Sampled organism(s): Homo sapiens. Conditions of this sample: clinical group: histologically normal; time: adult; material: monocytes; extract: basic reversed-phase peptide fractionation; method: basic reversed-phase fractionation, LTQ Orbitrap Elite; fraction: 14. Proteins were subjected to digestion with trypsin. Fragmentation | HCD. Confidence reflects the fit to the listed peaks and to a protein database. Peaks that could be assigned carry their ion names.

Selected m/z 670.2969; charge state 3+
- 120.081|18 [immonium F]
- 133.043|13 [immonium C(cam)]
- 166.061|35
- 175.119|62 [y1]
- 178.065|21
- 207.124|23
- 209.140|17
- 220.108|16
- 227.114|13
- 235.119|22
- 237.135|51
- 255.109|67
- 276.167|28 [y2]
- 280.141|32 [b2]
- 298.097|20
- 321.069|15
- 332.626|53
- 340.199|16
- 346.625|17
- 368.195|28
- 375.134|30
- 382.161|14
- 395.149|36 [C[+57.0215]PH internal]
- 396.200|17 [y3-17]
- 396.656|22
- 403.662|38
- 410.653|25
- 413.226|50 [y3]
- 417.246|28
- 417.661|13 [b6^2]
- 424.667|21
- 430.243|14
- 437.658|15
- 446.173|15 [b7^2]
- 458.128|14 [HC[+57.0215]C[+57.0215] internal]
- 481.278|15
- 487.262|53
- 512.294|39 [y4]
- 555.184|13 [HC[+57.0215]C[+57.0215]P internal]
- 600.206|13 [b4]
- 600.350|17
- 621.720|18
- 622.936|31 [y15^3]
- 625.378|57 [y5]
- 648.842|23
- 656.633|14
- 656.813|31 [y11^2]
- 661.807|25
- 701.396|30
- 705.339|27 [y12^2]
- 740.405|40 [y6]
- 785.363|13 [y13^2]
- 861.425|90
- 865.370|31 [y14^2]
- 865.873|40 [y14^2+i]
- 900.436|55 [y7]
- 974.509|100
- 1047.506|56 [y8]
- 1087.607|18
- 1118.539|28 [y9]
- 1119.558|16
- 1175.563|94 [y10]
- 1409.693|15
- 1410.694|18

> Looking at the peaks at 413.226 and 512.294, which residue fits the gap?
The step is 99.068; valine (V) has residue mass 99.068 and matches it.

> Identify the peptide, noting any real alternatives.
[+43.0058]-VHC[+57.0215]C[+57.0215]PHGAFC[+57.0215]DLVHTR - 99%